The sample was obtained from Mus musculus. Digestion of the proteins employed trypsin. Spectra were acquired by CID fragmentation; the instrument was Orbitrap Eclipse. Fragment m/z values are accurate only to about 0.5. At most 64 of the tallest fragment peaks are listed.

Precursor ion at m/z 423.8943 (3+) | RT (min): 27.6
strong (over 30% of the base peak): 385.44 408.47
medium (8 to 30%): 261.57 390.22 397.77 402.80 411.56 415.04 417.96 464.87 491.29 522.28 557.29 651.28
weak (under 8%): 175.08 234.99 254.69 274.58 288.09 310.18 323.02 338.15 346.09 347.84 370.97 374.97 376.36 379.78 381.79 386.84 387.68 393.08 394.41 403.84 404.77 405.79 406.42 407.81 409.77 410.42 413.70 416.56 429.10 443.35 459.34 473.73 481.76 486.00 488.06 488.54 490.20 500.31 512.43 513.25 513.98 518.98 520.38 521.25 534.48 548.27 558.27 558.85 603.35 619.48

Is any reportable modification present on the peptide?
Yes, it bears a TMTpro tag on the N-terminus and carbamidomethylation on C3.

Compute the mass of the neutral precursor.
1268.661 Da, the result of (m/z minus 1.00728) times 3.

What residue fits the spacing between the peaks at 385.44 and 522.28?
A gap of 136.84 fits histidine (H), residue mass 137.06.

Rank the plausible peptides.
[TMTpro]-ADC[Carbamidomethyl]PHPIR (99%)

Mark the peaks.
- 385.44: y3
- 522.28: y4
- 261.57: y4^2
- 390.22: y6^2
- 376.36: b1
- 491.29: b2
- 651.28: b3
- 417.96: p-H2O^3

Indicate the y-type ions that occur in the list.
y3, y4 and y6.

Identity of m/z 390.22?
m/z 390.22, ion y6^2, the last 6 residues (CPHPIR), charge 2+.

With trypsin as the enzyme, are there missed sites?
None present.

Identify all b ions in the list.
b1, b2 and b3.